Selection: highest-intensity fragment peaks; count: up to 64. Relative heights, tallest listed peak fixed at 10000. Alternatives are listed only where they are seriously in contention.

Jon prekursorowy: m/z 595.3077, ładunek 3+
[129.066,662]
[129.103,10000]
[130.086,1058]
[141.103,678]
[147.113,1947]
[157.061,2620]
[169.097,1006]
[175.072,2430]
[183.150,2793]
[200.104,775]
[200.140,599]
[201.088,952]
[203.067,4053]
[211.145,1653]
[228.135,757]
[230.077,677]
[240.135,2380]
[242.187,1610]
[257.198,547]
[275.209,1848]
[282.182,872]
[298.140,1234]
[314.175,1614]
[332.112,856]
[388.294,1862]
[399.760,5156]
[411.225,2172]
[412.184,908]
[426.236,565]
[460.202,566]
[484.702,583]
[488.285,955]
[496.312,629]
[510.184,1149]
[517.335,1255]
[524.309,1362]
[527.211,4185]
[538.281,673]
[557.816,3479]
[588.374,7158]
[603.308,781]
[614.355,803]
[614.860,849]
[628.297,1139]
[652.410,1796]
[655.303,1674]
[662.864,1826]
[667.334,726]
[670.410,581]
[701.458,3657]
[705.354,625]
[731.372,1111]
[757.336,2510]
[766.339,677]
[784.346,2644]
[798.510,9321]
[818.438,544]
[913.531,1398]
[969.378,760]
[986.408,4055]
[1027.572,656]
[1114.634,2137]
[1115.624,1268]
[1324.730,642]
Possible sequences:
1) SDEKPAENDPLAELKK (prob. 0.99)
PTMs: none; Molecular formula: C76H126N20O29; Error: +0.7 ppm; Measured neutral mass: 1782.901 Da; Stretches of unproven order: S1-D2, P5-A6
Ion assignments:
129.103  y1-H2O
130.086  y1-NH3
141.103  PA-CO internal
147.113  y1
169.097  PA internal
175.072  a2
183.150  PL-CO internal
201.088  AE internal
203.067  b2
211.145  PL internal
230.077  ND internal
242.187  LK internal
257.198  y2-H2O
275.209  y2
282.182  PLA internal
298.140  PAE internal
314.175  LAE internal
332.112  b3
388.294  y3
399.760  y7++
411.225  PLAE internal
412.184  PAEN internal
426.236  EKPA internal
460.202  b4
484.702  b9-H2O++
517.335  y4
524.309  PLAEL internal
527.211  PAEND internal
588.374  y5
628.297  b6
652.410  PLAELK internal
662.864  y12++
701.458  y6
757.336  b7
798.510  y7
913.531  y8
969.378  b9-NH3
986.408  b9
1027.572  y9
1324.730  y12
Probable second peptide in the scan: EEPPTIEEQQDDVVR, 3+, precursor 595.28. Ions: y4 488.285, y5 603.308, b6 667.334, y6 731.372

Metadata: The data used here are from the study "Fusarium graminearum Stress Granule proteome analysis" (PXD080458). Sample species: Fusarium graminearum. Experimental condition: extract: stress granule-enriched fraction. Proteins were subjected to digestion with trypsin. The instrument used was Q Exactive.